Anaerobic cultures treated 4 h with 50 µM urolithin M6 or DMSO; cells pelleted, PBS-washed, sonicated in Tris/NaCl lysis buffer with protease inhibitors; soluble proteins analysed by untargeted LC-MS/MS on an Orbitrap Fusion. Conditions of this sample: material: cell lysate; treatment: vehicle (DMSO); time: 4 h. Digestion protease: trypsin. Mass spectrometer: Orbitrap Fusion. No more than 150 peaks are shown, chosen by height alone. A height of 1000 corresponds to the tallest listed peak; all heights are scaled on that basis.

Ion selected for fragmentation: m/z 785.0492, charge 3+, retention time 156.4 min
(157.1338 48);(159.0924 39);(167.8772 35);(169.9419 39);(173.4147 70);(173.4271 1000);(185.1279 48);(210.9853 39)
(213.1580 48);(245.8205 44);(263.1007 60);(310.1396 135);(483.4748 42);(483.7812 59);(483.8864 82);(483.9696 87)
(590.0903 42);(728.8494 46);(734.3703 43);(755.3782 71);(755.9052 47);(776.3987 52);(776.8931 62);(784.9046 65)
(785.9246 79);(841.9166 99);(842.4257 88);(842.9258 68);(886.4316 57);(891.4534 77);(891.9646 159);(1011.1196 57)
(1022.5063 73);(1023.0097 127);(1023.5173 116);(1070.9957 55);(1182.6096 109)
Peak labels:
y2 +YQ: 310.14
b9: 1182.61
b13^2: 841.92
b14^2 +V: 891.45
b16^2 +FD: 1022.51
b12-17^2: 776.40
W immonium: 159.09
b13^2+i: 842.43
b13^2+2i: 842.93
b16^2+i: 1023.01
b16^2+2i: 1023.52
Best match: RPEEK[+58.0055]ELLESWINVFDYQ
Estimated confidence: 0.35
Close rivals: anything else 0.65
Neutral mass: 2352.126 Da